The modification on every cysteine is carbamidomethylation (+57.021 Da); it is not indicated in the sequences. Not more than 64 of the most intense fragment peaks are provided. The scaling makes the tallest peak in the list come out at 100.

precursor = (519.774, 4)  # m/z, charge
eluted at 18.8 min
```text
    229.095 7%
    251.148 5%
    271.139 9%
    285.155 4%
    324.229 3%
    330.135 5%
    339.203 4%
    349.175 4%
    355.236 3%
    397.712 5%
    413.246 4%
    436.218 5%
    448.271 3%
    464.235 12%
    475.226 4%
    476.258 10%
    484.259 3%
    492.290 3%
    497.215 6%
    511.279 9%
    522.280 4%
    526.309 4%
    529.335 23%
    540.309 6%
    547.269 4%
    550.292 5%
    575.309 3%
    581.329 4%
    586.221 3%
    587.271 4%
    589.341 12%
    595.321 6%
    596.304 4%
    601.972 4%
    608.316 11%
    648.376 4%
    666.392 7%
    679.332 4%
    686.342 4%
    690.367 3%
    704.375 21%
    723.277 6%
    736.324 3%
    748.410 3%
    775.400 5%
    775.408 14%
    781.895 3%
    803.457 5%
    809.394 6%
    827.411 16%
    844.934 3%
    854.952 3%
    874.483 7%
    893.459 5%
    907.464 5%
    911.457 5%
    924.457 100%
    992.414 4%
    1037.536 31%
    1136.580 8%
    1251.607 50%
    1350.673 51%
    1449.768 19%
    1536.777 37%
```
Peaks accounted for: {"1350.673": "y12", "1251.607": "y11", "1536.777": "y14", "1037.536": "b11-H2O", "529.335": "y5", "1449.768": "y13", "511.279": "y9²⁺", "271.139": "VNG internal", "1136.580": "y10", "874.483": "y8", "666.392": "y6", "540.309": "b6", "803.457": "y7", "285.155": "NGI internal", "648.376": "y6-H2O", "844.934": "y16-H2O²⁺"}
Match: GVVNGISVVDDFAHHPTAIK, probability 0.99
Modified residues: none; Chemical formula: C93H146N26O28; Intensity explained: 43%; Organism: Akkermansia muciniphila; Residues whose order the peaks leave open: G1-I6, P16-K20

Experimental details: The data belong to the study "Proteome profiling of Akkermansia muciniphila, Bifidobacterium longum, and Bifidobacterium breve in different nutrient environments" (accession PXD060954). Taxonomy: Akkermansia muciniphila ATCC BAA-835. The sample: strain: ATCC BAA-835; treatment: monoculture; medium: BHI base medium; material: cell pellet; time: 24 h. Proteins were proteolysed with trypsin. Analysis was carried out on timsTOF Pro.